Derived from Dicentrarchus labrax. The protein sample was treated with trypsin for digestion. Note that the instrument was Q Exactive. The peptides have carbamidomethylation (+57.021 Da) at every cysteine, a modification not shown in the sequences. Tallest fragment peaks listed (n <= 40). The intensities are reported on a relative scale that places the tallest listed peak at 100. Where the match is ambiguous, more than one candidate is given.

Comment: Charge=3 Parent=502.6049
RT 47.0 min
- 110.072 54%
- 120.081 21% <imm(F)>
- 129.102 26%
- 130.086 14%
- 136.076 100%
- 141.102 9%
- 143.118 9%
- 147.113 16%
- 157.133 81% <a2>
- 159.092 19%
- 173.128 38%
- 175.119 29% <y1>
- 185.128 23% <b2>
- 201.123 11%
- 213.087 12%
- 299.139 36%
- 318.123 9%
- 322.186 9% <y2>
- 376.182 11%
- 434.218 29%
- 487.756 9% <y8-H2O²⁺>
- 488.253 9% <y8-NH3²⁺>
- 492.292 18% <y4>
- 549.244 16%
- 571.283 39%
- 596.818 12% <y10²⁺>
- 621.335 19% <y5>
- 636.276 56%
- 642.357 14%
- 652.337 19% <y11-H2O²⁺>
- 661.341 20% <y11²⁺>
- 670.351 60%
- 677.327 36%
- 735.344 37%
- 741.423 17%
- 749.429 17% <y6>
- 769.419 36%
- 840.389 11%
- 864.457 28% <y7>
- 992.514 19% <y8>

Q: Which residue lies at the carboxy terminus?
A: R = arginine.

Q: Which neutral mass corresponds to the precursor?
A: 1504.793 Da [(m/z − 1.00728) × 3].

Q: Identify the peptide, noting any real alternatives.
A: ALETVQDKEAVFR [almost certain, 99%]

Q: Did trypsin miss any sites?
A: The missed-cleavage count is 1, with no cut after K8.

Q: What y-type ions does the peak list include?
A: y1, y2, y4, y5, y6, y7, y8, y10 and y11.